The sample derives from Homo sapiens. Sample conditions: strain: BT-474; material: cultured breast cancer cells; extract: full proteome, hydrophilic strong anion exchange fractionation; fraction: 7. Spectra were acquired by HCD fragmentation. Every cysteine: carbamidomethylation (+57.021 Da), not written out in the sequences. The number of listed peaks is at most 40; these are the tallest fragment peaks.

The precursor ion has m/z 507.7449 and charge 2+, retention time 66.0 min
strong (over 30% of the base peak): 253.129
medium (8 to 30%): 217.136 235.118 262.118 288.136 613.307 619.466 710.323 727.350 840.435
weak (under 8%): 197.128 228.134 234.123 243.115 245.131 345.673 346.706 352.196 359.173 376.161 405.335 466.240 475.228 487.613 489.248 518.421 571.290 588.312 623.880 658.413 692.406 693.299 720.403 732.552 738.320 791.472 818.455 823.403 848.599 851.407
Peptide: (+43.01)-MLNFNVPH
Estimated confidence: 99%
Modified residues: carbamylation on the N-terminus
Chemical formula: C45H67N13O12S
Calculated mass: 1013.4753 Da
Explained intensity: 68%
Source protein: Sec1 family domain-containing protein 1 (SCFD1, Q8WVM8)
Observed mass: 1013.475 Da
Residues whose order the peaks leave open: P7-H8
Peak identities:
- 197.13: int. VP
- 228.13: int. LN
- 234.12: int. NF-CO
- 235.12: y2-H2O+
- 253.13: y2+
- 262.12: int. NF
- 288.14: b2+
- 352.20: y3+
- 376.16: int. NFN
- 466.24: y4+
- 475.23: int. NFNV
- 489.25: int. LNFN
- 613.31: y5+
- 710.32: y6-NH3+
- 727.35: y6+
- 823.40: y7-NH3+
- 840.44: y7+